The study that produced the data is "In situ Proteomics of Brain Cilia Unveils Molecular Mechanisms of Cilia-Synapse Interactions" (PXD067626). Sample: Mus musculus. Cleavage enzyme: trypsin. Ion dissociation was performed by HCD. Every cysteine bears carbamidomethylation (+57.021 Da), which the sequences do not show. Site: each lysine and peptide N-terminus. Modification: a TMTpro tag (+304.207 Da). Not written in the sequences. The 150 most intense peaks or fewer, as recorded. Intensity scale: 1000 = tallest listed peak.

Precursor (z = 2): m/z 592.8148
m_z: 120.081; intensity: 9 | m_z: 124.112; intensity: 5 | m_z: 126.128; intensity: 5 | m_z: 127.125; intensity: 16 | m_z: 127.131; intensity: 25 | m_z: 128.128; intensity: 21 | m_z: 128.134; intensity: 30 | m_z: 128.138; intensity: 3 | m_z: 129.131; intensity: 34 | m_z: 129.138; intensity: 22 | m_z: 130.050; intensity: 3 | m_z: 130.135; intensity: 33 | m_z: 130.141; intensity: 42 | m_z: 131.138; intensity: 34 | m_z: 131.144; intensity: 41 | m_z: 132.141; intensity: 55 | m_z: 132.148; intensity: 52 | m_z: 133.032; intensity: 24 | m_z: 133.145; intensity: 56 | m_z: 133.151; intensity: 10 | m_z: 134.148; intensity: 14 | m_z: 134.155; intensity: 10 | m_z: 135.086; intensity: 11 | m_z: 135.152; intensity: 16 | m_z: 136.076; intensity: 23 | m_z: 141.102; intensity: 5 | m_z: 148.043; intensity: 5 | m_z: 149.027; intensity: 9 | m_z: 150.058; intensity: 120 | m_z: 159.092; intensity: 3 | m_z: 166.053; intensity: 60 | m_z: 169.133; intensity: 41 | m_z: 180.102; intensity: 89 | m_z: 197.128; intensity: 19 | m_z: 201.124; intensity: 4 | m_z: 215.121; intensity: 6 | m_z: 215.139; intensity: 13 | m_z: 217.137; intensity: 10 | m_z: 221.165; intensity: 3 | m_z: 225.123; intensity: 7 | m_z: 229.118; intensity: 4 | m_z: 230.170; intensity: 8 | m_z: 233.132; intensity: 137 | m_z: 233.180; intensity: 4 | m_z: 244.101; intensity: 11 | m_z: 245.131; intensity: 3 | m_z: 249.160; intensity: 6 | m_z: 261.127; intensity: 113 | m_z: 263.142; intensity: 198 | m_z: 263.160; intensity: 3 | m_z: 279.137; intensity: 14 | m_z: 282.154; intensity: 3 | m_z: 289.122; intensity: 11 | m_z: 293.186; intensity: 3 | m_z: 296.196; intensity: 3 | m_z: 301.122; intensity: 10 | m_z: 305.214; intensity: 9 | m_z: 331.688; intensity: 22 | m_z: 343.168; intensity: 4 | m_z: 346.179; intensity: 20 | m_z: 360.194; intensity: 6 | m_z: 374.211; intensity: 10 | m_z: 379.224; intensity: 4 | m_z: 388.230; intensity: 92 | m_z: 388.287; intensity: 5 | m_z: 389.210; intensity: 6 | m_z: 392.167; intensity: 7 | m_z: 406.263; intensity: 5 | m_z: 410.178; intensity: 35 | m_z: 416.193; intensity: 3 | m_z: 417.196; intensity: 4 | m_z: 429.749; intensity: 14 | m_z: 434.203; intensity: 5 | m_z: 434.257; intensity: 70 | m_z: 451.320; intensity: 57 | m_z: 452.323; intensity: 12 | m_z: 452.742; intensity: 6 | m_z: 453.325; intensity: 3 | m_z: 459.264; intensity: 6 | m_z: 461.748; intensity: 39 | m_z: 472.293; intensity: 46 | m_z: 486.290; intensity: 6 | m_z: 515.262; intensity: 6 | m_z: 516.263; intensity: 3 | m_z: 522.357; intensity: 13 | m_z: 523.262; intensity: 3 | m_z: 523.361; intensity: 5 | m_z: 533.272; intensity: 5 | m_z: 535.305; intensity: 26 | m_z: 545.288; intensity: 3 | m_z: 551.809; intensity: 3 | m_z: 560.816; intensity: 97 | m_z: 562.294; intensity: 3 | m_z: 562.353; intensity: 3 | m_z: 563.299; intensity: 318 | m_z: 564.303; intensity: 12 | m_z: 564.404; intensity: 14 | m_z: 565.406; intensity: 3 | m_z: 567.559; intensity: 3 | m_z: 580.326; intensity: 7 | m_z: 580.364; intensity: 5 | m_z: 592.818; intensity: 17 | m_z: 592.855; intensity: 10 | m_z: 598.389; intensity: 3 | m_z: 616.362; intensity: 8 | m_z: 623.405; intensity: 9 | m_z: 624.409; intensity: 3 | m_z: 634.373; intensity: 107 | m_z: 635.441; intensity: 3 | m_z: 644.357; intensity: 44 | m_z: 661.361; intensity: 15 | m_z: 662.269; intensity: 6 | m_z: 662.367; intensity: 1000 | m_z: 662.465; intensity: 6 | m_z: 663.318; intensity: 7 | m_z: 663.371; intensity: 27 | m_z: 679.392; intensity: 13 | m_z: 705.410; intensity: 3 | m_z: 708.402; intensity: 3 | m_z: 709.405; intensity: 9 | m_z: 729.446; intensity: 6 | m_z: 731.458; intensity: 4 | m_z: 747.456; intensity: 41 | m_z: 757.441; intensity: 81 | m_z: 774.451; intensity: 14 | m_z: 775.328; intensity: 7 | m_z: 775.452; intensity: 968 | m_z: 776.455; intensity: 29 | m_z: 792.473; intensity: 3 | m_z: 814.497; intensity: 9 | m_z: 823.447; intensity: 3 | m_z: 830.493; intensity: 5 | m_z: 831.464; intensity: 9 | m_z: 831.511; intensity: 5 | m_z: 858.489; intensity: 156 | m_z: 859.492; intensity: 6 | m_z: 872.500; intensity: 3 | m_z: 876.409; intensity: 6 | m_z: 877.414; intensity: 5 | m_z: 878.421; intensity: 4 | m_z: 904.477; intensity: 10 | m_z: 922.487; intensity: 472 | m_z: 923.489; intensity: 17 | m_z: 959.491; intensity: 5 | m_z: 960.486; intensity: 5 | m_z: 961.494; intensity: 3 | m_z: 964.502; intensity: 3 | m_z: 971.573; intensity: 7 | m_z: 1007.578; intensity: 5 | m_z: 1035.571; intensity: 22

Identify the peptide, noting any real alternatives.
EEVLM[+15.9949]LM
Confidence: confident
Next best: -

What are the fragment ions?
150.06 is y(1) | 263.14 is y(2) | 410.18 is y(3) | 523.26 is y(4) | 434.26 is b(1) | 563.30 is b(2) | 662.37 is b(3) | 775.45 is b(4) | 922.49 is b(5) | 1035.57 is b(6) | 245.13 is y(2)-H2O | 346.18 is y(3)-CH4SO | 392.17 is y(3)-H2O | 459.26 is y(4)-CH4SO | 545.29 is b(2)-H2O | 644.36 is b(3)-H2O | 757.44 is b(4)-H2O | 858.49 is b(5)-CH4SO | 904.48 is b(5)-H2O | 971.57 is b(6)-CH4SO | 406.26 is a(1) | 535.31 is a(2) | 634.37 is a(3) | 747.46 is a(4) | 1007.58 is a(6) | 560.82 is parent-CH4SO 2+ | 592.82 is parent 2+ | 201.12 is int EV-CO | 229.12 is int EV | 233.13 is int LM[+15.9949]-CO | 261.13 is int LM[+15.9949] | 360.19 is int VLM[+15.9949] | 374.21 is int LM[+15.9949]L | 305.21 is intact tag | 126.13 is reporter | 127.13 is reporter | 127.13 is reporter | 128.13 is reporter | 128.13 is reporter | 128.14 is reporter | 129.13 is reporter | 129.14 is reporter | 130.14 is reporter | 130.14 is reporter | 131.14 is reporter | 131.14 is reporter | 132.14 is reporter | 132.15 is reporter | 133.15 is reporter | 133.15 is reporter | 134.15 is reporter | 134.16 is reporter | 135.15 is reporter | 564.30 is b(2) iso1 | 663.37 is b(3) iso1 | 776.46 is b(4) iso1 | 859.49 is b(5)-CH4SO iso1 | 923.49 is b(5) iso1